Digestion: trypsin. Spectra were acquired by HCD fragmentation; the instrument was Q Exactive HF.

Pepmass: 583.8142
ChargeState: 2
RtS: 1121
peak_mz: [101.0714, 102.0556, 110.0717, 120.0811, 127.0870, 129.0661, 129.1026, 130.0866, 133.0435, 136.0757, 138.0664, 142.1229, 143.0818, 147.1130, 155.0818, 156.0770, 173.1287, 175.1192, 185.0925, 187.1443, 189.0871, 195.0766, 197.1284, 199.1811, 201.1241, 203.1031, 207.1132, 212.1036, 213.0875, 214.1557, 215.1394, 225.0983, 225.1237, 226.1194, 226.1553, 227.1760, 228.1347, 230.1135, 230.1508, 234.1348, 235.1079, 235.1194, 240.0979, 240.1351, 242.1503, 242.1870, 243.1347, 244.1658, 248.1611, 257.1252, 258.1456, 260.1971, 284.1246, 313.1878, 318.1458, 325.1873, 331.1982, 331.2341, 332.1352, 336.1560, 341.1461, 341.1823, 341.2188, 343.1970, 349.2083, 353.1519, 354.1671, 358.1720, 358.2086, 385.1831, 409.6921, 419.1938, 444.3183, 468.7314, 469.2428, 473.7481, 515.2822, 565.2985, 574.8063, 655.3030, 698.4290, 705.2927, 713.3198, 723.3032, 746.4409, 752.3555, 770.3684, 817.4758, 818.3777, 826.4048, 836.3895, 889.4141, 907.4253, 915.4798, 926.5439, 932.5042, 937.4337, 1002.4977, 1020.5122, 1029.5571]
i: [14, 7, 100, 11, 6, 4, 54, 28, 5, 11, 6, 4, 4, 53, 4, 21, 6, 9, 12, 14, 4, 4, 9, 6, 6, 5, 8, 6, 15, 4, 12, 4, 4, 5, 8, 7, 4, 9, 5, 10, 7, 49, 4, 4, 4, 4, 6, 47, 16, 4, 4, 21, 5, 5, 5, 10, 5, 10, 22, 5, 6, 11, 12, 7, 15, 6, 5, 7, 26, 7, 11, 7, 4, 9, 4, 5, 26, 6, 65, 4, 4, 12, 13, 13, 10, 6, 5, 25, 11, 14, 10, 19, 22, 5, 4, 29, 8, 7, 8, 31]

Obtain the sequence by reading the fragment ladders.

At charge 2+, a precursor m/z of 583.8142 gives a neutral mass of 1165.614 Da.

y ladder, read from the C-terminal end, beginning with water plus a proton (19.018):
y1 147.1130: +128.0952 = K
y2 260.1971: +113.0841 = L/I
y3 331.2341: +71.0370 = A
y4 444.3183: +113.0842 = L/I
y ion 746.4409: +302.1226 = a gap, left open
y ion 817.4758: +71.0349 = A
y ion 932.5042: +115.0284 = D
y ion 1029.5571: +97.0529 = P
What remains between the final y ion and the whole peptide (MH+)? 137.06 = H

b series | from N-terminus | start H+ (1.007):
b2 235.1194: +234.1121 = perhaps A + Y, or F + S, or H + P (order unknown)
b ion 723.3032: +488.1838 = a gap, left open
b ion 836.3895: +113.0863 = L/I
b ion 907.4253: +71.0358 = A
b ion 1020.5122: +113.0869 = L/I
MH+ less water exceeds the last b ion by 128.10, corresponding to K

Together the steps give HPDA<gap 302.1226>LALK, with each open stretch written as its mass. Leu and Ile weigh the same, so both are written L.

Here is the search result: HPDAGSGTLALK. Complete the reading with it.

302.1226 Da is GSGT, whose residues add up to 302.123.
Calculated mass 1165.609 Da; observed 1165.614 Da.

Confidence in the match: high, 99%
Annotated peaks:
  101.0714 int(AG-CO)
  110.0717 H immonium
  129.0661 int(AG)
  129.1026 y1-H2O
  130.0866 y1-NH3
  147.1130 y1
  185.0925 int(PD-CO)
  187.1443 int(TL-CO)
  197.1284 int(TL-H2O)
  213.0875 int(PD)
  215.1394 int(TL)
  235.1194 b2
  242.1870 y2-H2O
  260.1971 y2
  284.1246 int(PDA)
  331.2341 y3
  332.1352 b3-H2O
  341.1461 int(PDAG)
  343.1970 int(GTLA)
  353.1519 b8-H2O++
  409.6921 b9-H2O++
  444.3183 y4
  515.2822 y11++
  574.8063 prec-H2O++
  705.2927 b8-H2O
  723.3032 b8
  746.4409 y8
  817.4758 y9
  818.3777 b9-H2O
  836.3895 b9
  889.4141 b10-H2O
  907.4253 b10
  915.4798 y10-NH3
  932.5042 y10
  1002.4977 b11-H2O
  1020.5122 b11
  1029.5571 y11